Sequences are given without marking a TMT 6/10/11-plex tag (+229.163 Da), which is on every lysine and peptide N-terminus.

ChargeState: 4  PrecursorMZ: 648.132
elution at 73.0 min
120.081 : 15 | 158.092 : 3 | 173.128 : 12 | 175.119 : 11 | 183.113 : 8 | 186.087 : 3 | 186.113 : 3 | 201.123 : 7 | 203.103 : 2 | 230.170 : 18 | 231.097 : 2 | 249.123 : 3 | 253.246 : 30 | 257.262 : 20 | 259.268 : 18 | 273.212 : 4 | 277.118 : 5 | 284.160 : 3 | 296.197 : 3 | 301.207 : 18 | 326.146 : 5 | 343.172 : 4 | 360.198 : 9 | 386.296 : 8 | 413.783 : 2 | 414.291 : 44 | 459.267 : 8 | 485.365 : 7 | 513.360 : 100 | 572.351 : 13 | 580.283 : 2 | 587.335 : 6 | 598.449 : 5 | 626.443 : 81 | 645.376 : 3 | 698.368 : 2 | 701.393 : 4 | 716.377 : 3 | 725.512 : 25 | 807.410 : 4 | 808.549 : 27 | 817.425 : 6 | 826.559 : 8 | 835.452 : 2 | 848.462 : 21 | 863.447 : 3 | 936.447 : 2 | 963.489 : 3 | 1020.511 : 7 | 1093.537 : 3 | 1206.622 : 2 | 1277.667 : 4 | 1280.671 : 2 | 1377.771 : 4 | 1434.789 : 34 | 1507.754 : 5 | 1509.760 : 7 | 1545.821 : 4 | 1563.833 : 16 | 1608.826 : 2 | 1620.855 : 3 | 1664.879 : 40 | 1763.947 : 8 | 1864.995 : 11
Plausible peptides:
1) AIVIVTVTEGKGDFELVGQR (99%)
Modifications: only the fixed ones; Elemental formula: C111[13C]8H199N27[15N]2O34; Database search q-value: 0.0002; Neutral mass: 2588.499 Da; Residues the ladder does not order: G18-Q19
Assigned peaks: 120.081: imm(F), 158.092: y1-NH3, 173.128: internal VT-CO, 175.119: y1, 183.113: internal VT-H2O, 186.087: internal GQ, 201.123: internal VT, 203.103: internal TE-CO, 230.170: cleaved tag, 231.097: internal TE, 249.123: internal FE-CO, 273.212: a1, 277.118: internal FE, 301.207: b1, 343.172: y3-NH3, 360.198: y3, 386.296: a2, 414.291: b2, 459.267: y4, 485.365: a3, 513.360: b3, 572.351: y5, 587.335: internal GKGD, 598.449: a4, 626.443: b4, 645.376: internal TEGK, 701.393: y6, 725.512: b5, 808.549: b6-H2O, 826.559: b6, 848.462: y7, 963.489: y8, 1020.511: y9, 1377.771: y10, 1434.789: y11, 1545.821: y12-H2O, 1563.833: y12, 1664.879: y13, 1763.947: y14, 1864.995: y15

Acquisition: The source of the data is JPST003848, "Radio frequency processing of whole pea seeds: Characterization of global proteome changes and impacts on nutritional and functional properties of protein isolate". The sample was taken from Lathyrus oleraceus subsp. oleraceus. Sample details: material: seed protein isolate. Digestion enzyme: trypsin. The experiment used Q Exactive as its mass spectrometer.